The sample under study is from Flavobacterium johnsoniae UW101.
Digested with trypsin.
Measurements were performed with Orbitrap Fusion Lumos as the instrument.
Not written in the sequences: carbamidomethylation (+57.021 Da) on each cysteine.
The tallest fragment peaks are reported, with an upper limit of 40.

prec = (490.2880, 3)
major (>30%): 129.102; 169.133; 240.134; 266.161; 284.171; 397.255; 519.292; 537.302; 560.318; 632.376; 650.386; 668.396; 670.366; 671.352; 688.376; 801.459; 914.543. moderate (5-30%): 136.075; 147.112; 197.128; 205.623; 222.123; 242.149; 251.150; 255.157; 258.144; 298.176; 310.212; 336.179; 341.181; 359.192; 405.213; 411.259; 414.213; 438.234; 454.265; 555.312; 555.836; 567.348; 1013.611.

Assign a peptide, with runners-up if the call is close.
EKTPVLLQYLHK (very strong, 99%)

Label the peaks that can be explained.
ion	m/z
y6	801.459
y2	284.171
b6-H2O	650.386
y1-H2O	129.102
y5-NH3	671.352
y5	688.376
y4	560.318
b5-H2O	537.302
y7	914.543
b2-H2O	240.134
y2-H2O	266.161
y3	397.255
int PV-CO	169.133
b6	668.396
int PV	197.128
b5	555.312
int PVL	310.212
b3-H2O	341.181
b2	258.144
b3	359.192
int TPV	298.176
int LQY	405.213
int LH	251.150
int YLH	414.213
y1	147.112
y9(2+)	555.836
int LQ	242.149
y5-NH3(2+)	336.179
b4-H2O	438.234
y8	1013.611
int TPVL	411.259
imm. Y	136.075

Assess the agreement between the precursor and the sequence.
Calculated m/z: 490.2889; error: -1.9 ppm.

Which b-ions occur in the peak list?
b2, b3, b5 and b6.

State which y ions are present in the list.
y1, y2, y3, y4, y5, y6, y7, y8 and y9.

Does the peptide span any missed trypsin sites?
The count is 1, after K2.